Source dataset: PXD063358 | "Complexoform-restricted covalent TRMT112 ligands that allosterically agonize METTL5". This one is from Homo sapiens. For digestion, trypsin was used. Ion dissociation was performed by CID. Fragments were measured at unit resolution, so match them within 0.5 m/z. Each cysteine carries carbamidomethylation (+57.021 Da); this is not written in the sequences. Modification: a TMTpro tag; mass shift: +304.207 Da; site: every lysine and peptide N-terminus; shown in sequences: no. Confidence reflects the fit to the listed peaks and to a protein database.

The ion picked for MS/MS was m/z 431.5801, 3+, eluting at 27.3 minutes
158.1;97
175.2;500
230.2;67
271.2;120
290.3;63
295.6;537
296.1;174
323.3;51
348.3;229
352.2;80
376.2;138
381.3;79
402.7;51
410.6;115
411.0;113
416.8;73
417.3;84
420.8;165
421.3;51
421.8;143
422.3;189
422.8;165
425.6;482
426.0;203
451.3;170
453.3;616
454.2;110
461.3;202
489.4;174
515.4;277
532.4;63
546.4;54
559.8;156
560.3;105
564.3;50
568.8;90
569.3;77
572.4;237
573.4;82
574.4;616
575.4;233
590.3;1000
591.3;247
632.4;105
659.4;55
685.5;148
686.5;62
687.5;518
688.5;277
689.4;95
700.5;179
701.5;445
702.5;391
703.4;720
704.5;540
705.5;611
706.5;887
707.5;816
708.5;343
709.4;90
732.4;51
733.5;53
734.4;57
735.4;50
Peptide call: ALTLHYDR
Match confidence: high
Mods: only the fixed ones | Formula: C52[13C]7H94N14[15N]2O16 | Bonds covered: 7 of 7 | Source protein: Store-operated calcium entry-associated regulatory factor (SARAF, Q96BY9) | Species: Homo sapiens | Precursor neutral mass: 1291.718 Da | Stretches of unproven order: none
Assignments: 175.2 = y1 | 290.3 = y2 | 453.3 = y3 | 590.3 = y4 | 295.6 = y4²⁺ | 703.4 = y5 | 402.7 = y6²⁺ | 376.2 = b1 | 489.4 = b2 | 420.8 = b5²⁺ | 559.8 = b7²⁺ | 158.1 = y1-NH3 | 572.4 = b3-H2O | 685.5 = b4-H2O | 348.3 = a1 | 461.3 = a2 | 425.6 = precursor-H2O³⁺ | 454.2 = y3 iso1 | 573.4 = b3-H2O iso1 | 591.3 = y4 iso1 | 686.5 = b4-H2O iso1